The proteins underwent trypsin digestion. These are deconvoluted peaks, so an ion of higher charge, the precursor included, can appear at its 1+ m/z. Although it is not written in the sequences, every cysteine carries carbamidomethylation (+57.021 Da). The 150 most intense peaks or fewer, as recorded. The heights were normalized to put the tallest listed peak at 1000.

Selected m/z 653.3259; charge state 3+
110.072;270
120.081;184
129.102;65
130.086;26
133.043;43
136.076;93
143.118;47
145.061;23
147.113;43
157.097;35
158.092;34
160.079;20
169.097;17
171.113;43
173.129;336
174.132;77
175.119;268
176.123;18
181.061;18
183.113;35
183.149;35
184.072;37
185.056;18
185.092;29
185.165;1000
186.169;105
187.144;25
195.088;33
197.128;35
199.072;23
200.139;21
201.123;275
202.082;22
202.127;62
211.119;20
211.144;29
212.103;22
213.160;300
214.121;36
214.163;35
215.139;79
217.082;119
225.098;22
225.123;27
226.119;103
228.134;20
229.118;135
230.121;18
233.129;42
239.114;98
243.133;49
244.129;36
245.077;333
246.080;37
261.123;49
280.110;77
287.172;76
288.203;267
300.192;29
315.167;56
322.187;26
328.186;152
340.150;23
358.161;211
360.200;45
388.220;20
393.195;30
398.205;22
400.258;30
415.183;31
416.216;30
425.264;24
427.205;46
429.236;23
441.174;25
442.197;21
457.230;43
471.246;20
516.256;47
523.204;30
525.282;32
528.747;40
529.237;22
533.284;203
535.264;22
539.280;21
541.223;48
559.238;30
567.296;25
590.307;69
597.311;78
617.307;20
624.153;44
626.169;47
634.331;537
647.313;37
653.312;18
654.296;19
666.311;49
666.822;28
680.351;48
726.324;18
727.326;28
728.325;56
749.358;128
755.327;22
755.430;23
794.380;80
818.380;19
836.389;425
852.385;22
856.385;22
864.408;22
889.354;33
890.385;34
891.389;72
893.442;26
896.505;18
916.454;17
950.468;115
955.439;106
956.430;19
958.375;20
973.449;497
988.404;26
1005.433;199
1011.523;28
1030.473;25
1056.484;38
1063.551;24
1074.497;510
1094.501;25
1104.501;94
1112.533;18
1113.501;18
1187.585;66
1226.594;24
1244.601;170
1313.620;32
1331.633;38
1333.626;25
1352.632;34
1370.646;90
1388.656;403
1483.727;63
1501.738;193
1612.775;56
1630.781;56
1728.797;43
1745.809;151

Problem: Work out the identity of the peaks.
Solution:
175.119,y1
322.187,y2
533.284,y4
634.331,y5
749.358,y6
836.389,y7
973.449,y8
1074.497,y9
1187.585,y10
1244.601,y11
1331.633,y12
1388.656,y13
1501.738,y14
1630.781,y15
1745.809,y16
213.160,b2
328.186,b3
457.230,b4
158.092,y1-NH3
516.256,y4-NH3
617.307,y5-NH3
818.380,y7-H2O
955.439,y8-H2O
956.430,y8-NH3
1056.484,y9-H2O
528.747,y9-H2O(2+)
529.237,y9-NH3(2+)
1226.594,y11-H2O
1313.620,y12-H2O
1370.646,y13-H2O
1483.727,y14-H2O
1612.775,y15-H2O
1728.797,y16-NH3
864.408,y16-H2O(2+)
185.165,a2
300.192,a3
429.236,a4
143.118,internal-LG-CO
145.061,internal-GS
171.113,internal-LG
184.072,internal-GSG-H2O
187.144,internal-IT-CO
197.128,internal-IT-H2O
199.072,internal-DT-H2O
201.123,internal-LD-CO
202.082,internal-GSG
211.119,internal-TH-CO
212.103,internal-PN
215.139,internal-IT
217.082,internal-DT
225.098,internal-HS
225.123,internal-EL-H2O
229.118,internal-LD
239.114,internal-TH
243.133,internal-EL
245.077,internal-DE
315.167,internal-LGSG
340.150,internal-LDE-H2O
358.161,internal-LDE
415.183,internal-DELG
441.174,internal-THSD
471.246,internal-LDEL
110.072,imm(H)
120.081,imm(F)
176.123,y1 13C
186.169,a2 13C
202.127,internal-LD-CO 13C
214.163,b2 13C
230.121,internal-LD 13C
246.080,internal-DE 13C

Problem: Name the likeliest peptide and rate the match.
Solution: VLDELGSGITHSDTPNFR (very high)

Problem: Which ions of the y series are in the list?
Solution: y1, y2, y4, y5, y6, y7, y8, y9, y10, y11, y12, y13, y14, y15 and y16.

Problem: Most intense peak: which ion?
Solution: The peak at m/z 185.165 is assigned to a2, which represents the first 2 residues (VL), charge 1+, minus CO.

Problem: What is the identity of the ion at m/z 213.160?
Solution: The peak at m/z 213.160 comes from b2, that is, the first 2 residues (VL), charge 1+.